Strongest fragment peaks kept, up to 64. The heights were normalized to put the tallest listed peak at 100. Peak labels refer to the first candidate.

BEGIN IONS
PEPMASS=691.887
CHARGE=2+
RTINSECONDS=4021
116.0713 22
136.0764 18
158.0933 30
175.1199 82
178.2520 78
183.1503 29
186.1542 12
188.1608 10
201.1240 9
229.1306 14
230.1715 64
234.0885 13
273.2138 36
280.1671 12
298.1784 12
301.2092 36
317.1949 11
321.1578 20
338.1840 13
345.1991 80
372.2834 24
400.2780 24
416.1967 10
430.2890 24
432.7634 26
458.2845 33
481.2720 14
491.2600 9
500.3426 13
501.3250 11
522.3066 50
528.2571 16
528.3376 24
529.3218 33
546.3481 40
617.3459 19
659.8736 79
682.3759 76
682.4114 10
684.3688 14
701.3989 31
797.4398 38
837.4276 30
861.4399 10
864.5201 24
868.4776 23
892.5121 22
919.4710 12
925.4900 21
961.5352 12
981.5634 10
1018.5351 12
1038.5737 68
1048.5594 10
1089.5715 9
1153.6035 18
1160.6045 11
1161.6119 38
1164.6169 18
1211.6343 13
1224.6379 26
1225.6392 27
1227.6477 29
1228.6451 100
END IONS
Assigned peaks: 158.0933 -> y1-17 | 175.1199 -> y1 | 229.1306 -> y2-17 | 230.1715 -> intact tag | 280.1671 -> int. PIS-18 | 298.1784 -> int. PIS | 317.1949 -> y3 | 338.1840 -> int. IAH[Oxidation] | 345.1991 -> b1 | 430.2890 -> a2 | 458.2845 -> b2 | 481.2720 -> b7-18^2 | 491.2600 -> y5 | 501.3250 -> a3 | 529.3218 -> b3 | 682.3759 -> b4 | 684.3688 -> y7-17 | 701.3989 -> y7 | 837.4276 -> y8-17 | 864.5201 -> a6 | 892.5121 -> b6 | 925.4900 -> y9 | 961.5352 -> b7-18 | 1038.5737 -> y10 | 1048.5594 -> b8-18
What it could be:
1. [TMT6plex]-DIAH[Oxidation]PISSAAR | highly likely, 90%
Modifications: a TMT 6/10/11-plex tag on the N-terminus and oxidation on H4 | Molecular formula: C56[13C]4H100N17[15N]O19 | Intensity explained: 42% | Cleavages seen: 7 of 10 | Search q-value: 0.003 | Observed mass: 1381.759 Da | Residues the ladder does not order: P5-I6

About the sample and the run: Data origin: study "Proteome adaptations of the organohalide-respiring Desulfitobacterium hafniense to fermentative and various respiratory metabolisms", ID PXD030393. The biological source of the sample is Desulfitobacterium hafniense DCB-2. Conditions of this sample: strain: DCB-2; material: cells; extract: OFF-Gel peptide fraction; fraction: 08. Proteolytic enzyme: trypsin. Note that the data were acquired on Orbitrap Fusion Lumos with HCD fragmentation.